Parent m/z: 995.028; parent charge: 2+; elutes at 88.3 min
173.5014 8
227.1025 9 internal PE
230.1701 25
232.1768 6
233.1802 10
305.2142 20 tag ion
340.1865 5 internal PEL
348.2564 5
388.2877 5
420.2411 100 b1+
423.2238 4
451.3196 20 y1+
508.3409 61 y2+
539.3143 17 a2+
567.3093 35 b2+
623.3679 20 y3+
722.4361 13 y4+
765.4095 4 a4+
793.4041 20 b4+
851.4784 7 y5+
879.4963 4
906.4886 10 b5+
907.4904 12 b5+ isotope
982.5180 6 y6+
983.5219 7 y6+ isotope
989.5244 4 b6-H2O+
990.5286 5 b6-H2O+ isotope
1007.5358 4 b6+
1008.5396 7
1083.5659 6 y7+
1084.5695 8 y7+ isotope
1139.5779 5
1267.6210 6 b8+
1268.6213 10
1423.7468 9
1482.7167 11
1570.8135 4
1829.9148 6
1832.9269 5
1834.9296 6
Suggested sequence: [+304.2071]-DFPELTMEVDGK[+304.2071]
Chance of being right: 99%
Modified residues: a TMTpro tag on the N-terminus and a TMTpro tag on K12; Chemical formula: C76[13C]14H143N15[15N]4O28S; Calculated monoisotopic mass: 1988.0422 Da; Matched intensity: 75%; Bonds covered: 10 of 11; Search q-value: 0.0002; Residues the ladder does not order: P3-E4

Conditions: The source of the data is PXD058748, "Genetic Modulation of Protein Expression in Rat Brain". The sample is from Rattus norvegicus. Experimental condition: material: whole brain. The protease here was trypsin. Instrument: Orbitrap Fusion (fragmentation by HCD).